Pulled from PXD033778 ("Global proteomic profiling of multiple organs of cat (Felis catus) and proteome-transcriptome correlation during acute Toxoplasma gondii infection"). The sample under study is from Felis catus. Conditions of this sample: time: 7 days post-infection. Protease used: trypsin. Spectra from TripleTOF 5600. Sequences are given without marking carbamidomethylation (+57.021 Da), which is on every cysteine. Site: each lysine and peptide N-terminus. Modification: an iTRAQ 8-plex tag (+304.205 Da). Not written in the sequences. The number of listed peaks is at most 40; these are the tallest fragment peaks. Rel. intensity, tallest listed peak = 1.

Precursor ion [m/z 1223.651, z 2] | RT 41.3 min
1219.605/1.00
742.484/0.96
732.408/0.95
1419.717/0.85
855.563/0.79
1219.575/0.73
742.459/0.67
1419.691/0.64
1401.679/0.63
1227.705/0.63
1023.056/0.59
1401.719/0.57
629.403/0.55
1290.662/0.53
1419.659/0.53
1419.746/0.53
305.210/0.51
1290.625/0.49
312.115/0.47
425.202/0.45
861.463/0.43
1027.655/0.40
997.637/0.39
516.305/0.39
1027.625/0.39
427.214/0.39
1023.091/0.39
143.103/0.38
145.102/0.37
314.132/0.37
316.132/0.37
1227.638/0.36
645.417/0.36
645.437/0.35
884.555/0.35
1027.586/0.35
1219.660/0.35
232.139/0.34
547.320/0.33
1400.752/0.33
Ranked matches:
#1 PGGLLLGDEAPNFEANTTIGR	0.99
Modified residues: only the fixed ones; Elemental formula: C100[13C]7H172N29[15N]O35; Calculated monoisotopic mass: 2445.2807 Da; Explained intensity: 42%; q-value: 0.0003; Protein: Peroxiredoxin-6 (PRDX6, A0ABI7WE97); Species: Felis catus; Measured neutral mass: 2445.287 Da
Peak identities: 232.14: y2; 547.32: y5; 732.41: y7; 861.46: y8; 1219.61: y11; 1290.66: y12; 1419.69: y13; 516.31: b3; 629.40: b4; 742.48: b5; 855.56: b6; 1027.63: b8; 1227.71: b10; 1401.68: y13-H2O